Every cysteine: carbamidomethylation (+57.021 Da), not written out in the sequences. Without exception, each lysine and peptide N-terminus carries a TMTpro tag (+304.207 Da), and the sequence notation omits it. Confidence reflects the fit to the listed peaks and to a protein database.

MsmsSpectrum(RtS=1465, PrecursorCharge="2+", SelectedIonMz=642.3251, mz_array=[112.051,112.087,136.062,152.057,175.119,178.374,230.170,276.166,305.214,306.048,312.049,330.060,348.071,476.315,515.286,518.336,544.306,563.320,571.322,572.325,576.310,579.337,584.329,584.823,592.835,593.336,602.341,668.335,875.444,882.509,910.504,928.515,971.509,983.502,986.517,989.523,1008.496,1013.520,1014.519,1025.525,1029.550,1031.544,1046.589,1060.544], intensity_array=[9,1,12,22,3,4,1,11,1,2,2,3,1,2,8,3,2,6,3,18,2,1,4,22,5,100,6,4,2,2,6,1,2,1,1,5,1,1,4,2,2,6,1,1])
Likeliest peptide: GRPPS(ph)ETR
Probability: 25%
Runners-up: nothing close
Measured neutral mass: 1282.636 Da
Assigned peaks:
y1: 175.12
y2: 276.17
b2: 518.34
b6: 1008.50
y6-H3PO4: 668.34
b6-H3PO4: 910.50
parent-H3PO4++: 593.34
imm(R-NH3): 112.09
tag ion: 305.21

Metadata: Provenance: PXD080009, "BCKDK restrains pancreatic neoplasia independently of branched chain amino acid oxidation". The sample analysed here came from Mus musculus. Recorded for this sample: material: pancreas tissue; extract: phosphopeptide enrichment (Fe-NTA). Peptides were produced with trypsin as the protease. Measured on Orbitrap Fusion Lumos (HCD).